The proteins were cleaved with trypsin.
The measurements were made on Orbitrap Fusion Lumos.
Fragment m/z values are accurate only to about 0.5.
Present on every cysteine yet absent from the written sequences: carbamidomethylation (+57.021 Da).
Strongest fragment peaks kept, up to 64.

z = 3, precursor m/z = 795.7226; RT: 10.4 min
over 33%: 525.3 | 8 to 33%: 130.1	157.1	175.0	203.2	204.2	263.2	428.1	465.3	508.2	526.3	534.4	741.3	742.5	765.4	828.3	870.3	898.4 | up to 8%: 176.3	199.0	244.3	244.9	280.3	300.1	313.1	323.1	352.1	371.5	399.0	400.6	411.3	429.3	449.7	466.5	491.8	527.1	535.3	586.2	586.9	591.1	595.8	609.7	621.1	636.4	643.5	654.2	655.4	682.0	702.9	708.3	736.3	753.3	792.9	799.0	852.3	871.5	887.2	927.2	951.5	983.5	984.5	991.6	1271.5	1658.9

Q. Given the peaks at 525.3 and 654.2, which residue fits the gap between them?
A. Gap: 128.9 | Match: glutamate (E) | Residue mass: 129.0

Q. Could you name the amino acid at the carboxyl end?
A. Arginine (R).

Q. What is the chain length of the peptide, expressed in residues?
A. Number of residues: 22.

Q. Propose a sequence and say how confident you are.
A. TTPSDVERDVTSLNESEPPGVR (confidence 99%)

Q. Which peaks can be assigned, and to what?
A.
y5: 525.3
y7: 741.3
y5 isotope: 526.3
y5-NH3: 508.2
y1: 175.0
y8: 870.3
y5^2+: 263.2
b2: 203.2
y1-H2O: 157.1
y4: 428.1
y15^2+: 828.3
y6: 654.2
y12^2+: 643.5
b12-NH3: 1271.5
y3-H2O: 313.1
y9: 984.5
b3: 300.1
b9-H2O: 983.5
y8-H2O: 852.3